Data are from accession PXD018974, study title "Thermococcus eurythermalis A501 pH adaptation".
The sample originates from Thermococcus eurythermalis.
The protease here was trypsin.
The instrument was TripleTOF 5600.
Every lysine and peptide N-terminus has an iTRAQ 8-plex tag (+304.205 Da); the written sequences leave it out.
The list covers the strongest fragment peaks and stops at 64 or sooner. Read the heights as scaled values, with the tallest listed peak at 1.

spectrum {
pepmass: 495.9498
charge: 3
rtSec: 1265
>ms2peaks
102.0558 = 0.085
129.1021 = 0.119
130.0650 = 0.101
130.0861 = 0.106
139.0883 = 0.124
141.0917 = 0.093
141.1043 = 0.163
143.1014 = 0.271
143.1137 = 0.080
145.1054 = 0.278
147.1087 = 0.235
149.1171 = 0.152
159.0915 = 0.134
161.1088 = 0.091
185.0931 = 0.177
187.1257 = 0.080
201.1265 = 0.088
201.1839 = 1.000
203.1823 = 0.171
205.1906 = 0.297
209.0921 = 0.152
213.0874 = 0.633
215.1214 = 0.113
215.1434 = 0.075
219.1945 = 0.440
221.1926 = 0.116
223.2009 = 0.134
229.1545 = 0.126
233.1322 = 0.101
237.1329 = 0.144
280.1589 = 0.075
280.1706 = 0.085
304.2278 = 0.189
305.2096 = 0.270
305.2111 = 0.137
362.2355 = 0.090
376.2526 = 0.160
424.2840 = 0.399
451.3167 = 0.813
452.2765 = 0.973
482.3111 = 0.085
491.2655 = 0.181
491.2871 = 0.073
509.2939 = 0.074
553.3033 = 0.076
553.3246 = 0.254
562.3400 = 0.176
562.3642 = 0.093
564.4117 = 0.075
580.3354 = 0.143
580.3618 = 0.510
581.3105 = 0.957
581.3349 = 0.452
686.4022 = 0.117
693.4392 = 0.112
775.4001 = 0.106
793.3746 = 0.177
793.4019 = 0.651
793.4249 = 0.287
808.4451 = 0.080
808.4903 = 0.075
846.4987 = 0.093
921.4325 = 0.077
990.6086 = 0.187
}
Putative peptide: FEPDIEK (prob. 0.99)
Modifications: only the fixed ones
Error: -4.1 ppm
Intensity explained: 33%
Cleavages seen: 6 of 6
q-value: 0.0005
Order not fixed by the main ion series: none
Interpreted peaks: b1 452.2765; y1 451.3167; b4 793.4019; y2 580.3618; b2 581.3349; a1 424.2840; a2 553.3246; y2-H2O 562.3400; tag ion 305.2111; y3 693.4392; b4-H2O 775.4001; E immonium 102.0558; y4 808.4903